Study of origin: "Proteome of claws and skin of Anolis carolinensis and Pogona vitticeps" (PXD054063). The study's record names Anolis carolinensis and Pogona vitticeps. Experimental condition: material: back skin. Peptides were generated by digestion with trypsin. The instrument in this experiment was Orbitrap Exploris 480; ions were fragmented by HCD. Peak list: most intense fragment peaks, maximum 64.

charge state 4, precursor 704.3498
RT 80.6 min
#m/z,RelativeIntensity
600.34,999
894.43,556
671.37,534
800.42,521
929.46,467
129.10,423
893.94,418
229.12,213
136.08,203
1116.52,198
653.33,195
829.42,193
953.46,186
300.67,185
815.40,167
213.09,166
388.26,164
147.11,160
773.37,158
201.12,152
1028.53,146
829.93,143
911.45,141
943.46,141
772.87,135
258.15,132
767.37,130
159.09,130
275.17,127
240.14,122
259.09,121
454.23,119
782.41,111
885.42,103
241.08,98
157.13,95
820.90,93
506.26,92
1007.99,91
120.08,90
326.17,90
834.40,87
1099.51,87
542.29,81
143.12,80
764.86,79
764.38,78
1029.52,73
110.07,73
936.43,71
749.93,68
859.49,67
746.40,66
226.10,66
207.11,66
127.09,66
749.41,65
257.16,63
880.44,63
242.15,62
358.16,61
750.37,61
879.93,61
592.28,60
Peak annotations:
y5	600.34
b15 2+ iso1	894.43
y6	671.37
y7	800.42
y8	929.46
y1-H2O	129.10
b15 2+	893.94
int(EV)	229.12
imm Y	136.08
b8	1116.52
b5	653.33
b14 2+	829.42
b7	953.46
y5 2+	300.67
int(PD)	213.09
y3	388.26
y1	147.11
b13 2+ iso1	773.37
int(EV-CO)	201.12
y9	1028.53
y8-H2O	911.45
b16 2+	943.46
b13 2+	772.87
b2	258.15
b6	767.37
imm W	159.09
y2	275.17
b2-H2O	240.14
int(EE)	259.09
int(PDLQ)	454.23
y7-H2O	782.41
b15-NH3 2+	885.42
int(EE-H2O)	241.08
b14-NH3 2+	820.90
b4	506.26
b17 2+	1007.99
imm F	120.08
int(PDL)	326.17
b19-NH3 2+	1099.51
b7-NH3	936.43
y2-H2O	257.16
int(LQ)	242.15
int(EVE)	358.16
Best hit: KETFFNWYKDGAGLEVEEAPDLQK - confident
Monoisotopic mass: 2813.3548 Da
Error: +5.4 ppm
Share of listed intensity explained: 84%
Bonds covered: 16 of 23
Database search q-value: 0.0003
Protein: Myomesin-2 (MYOM2, A0A6J0SPQ0)
Protein positions: 1149-1172
Species: Pogona vitticeps
Precursor neutral mass: 2813.370 Da